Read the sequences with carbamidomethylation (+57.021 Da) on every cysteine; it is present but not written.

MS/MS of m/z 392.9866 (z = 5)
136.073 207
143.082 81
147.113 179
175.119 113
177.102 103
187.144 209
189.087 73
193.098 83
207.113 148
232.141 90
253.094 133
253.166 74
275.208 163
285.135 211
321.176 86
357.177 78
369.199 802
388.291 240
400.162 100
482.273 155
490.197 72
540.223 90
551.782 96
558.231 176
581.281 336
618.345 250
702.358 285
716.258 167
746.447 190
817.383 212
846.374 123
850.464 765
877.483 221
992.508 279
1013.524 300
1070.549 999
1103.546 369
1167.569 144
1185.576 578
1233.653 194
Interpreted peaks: 175.119 [y1]; 232.141 [y2]; 253.094 [int(HD)]; 285.135 [int(FH)]; 369.199 [y3]; 400.162 [int(FHD)]; 482.273 [int(IRPD)]; 581.281 [y5]; 850.464 [y7]; 1013.524 [y8]; 1070.549 [y9]; 1167.569 [y10-H2O]; 1185.576 [y10]
Candidates:
1. AFHDTGFDGYIRPDHGR (secure, 99%)
Modified residues: none
Calculated monoisotopic mass: 1959.8976 Da
Precursor error: -0.5 ppm
Bond coverage: 8 of 16
Precursor neutral mass: 1959.897 Da
Order taken from the database: A1-F7, I11-R12, P13-D14
Likely co-fragmented peptide: FSTLQDMKDDIKK [z=4] - 147.113 [y1]; 275.208 [y2]; 388.291 [y3]; 618.345 [y5]; 877.483 [y7]; 992.508 [y8]; 1233.653 [y10]

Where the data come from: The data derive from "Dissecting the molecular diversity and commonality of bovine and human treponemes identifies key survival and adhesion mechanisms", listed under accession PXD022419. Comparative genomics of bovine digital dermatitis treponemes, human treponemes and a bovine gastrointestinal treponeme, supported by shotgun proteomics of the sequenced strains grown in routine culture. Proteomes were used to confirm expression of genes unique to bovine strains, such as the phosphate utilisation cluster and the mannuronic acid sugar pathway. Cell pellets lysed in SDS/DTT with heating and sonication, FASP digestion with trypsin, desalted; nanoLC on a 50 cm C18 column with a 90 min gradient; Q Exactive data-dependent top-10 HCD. Sample details: organism: Treponema phagedenis; material: cell pellet. Proteins were cut into peptides with trypsin. Spectrometer: Q Exactive.